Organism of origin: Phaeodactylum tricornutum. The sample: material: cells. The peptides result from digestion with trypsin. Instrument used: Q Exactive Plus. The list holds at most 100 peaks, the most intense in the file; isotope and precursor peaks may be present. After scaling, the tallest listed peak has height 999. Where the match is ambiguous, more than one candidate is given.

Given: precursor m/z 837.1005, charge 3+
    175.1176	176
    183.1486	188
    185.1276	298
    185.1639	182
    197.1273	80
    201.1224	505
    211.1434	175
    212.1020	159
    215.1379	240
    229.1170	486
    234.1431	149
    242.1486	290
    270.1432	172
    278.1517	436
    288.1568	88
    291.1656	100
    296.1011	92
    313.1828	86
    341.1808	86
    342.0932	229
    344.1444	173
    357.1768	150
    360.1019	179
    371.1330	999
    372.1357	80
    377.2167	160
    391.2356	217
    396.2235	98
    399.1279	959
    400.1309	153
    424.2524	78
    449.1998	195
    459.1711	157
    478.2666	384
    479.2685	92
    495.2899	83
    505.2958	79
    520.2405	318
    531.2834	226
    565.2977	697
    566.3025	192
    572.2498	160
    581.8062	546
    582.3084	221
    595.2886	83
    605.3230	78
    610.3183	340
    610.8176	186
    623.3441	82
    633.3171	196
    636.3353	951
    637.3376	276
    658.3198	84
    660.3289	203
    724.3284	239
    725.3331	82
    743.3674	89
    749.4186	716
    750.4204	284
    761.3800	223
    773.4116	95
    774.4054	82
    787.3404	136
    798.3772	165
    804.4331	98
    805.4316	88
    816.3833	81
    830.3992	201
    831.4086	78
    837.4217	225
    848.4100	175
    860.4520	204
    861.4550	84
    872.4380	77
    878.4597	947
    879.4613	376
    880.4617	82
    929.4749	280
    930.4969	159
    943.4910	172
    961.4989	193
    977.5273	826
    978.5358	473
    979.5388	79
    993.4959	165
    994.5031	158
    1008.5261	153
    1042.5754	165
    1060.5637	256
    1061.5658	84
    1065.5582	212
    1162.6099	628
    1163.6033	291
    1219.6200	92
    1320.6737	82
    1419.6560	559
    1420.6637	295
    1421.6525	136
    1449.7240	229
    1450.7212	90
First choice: ALGYDIGASLVEDDIVELASSLMK (very strong)
Molecular formula: C110H181N25O39S | Calculated monoisotopic mass: 2508.2669 Da | Bonds covered: 19 of 23 | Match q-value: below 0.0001 | From protein: Phosphoglycerate kinase (PGK2, Q9LLY5) | Taxon: Phaeodactylum tricornutum | Order not fixed by the main ion series: Y4-D5, G7-A8, M23-K24
Assigned peaks: b2 185.1276, int. SL 201.1224, int. DI 229.1170, b3 242.1486, y2 278.1517, int. EDD-H2O 342.0932, int. VED 344.1444, int. DIGA 357.1768, int. EDD 360.1019, y3 391.2356, int. LGYD 449.1998, int. VEDD 459.1711, y4 478.2666, y4 isotope 479.2685, b5 520.2405, y5 565.2977, y5 isotope 566.3025, a6 605.3230, b6 633.3171, y6 636.3353, y6 isotope 637.3376, b8-H2O 743.3674, y7 749.4186, y7 isotope 750.4204, b8 761.3800, b9-H2O 830.3992, b9-H2O isotope 831.4086, b9 848.4100, y8-H2O 860.4520, y8-H2O isotope 861.4550, y8 878.4597, y8 isotope 879.4613, y8 2nd isotope 880.4617, b10-H2O 943.4910, b10 961.4989, y9 977.5273, y9 isotope 978.5358, y9 2nd isotope 979.5388, b11 1060.5637, b11 isotope 1061.5658, y23²⁺ 1219.6200, y12 1320.6737, b14 1419.6560, b14 isotope 1420.6637